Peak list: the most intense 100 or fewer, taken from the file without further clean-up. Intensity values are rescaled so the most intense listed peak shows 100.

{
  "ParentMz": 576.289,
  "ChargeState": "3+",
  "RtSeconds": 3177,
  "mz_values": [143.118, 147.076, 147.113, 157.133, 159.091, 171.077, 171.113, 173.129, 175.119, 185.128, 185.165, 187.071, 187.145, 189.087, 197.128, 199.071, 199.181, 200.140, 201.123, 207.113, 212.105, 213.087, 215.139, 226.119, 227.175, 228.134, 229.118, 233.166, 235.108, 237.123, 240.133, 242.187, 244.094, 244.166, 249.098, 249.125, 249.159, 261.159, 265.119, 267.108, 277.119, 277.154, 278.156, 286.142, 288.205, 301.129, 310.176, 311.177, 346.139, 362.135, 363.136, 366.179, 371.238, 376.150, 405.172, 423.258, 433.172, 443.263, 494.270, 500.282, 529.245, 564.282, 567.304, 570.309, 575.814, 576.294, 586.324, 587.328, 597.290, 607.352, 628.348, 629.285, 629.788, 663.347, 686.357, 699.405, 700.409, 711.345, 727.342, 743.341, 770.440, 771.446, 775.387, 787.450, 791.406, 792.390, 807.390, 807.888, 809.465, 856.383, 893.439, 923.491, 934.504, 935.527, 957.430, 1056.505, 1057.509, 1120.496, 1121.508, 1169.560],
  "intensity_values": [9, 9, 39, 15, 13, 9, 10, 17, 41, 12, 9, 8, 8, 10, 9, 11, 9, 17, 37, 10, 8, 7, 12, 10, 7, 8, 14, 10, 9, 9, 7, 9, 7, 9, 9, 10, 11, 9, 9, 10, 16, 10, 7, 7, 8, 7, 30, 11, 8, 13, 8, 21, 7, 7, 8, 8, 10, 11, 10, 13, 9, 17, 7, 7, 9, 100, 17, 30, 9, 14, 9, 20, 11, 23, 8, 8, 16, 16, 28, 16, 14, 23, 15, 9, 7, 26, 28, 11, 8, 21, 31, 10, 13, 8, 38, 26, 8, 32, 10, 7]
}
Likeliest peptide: LKVEHYSE[Methyl]YEM[Oxidation]IR
Posterior probability: 0.75
Could also be: something else 0.25
Observed mass: 1725.845 Da
Peak assignments: y1 at 175.119 | b2 at 242.187 | y2 at 288.205 | y3-CH4SO at 371.238 | y4-CH4SO at 500.282 | y4 at 564.282 | b5 at 607.352 | y9^2 at 629.285 | y9^2 isotope at 629.788 | y5-CH4SO at 663.347 | y5 at 727.342 | y11^2 at 743.341 | y12-CH4SO^2 at 775.387 | y12^2 at 807.390 | y12^2 isotope at 807.888 | y7-CH4SO at 893.439 | y7 at 957.430 | y8-CH4SO at 1056.505 | y8-CH4SO isotope at 1057.509 | y8 at 1120.496 | y8 isotope at 1121.508

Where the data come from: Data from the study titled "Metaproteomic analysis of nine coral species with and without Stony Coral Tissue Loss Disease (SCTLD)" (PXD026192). Metaproteomic survey of the coral holobiont in nine reef-building coral species sampled as apparently healthy colonies or colonies with Stony Coral Tissue Loss Disease (SCTLD), to find molecular traits of disease progression shared across species. The runs here cover six species. The sample: organism: Pseudodiploria strigosa; material: coral nubbin (tissue with skeleton). The proteins were cleaved with trypsin. These spectra were measured on Orbitrap Fusion Lumos.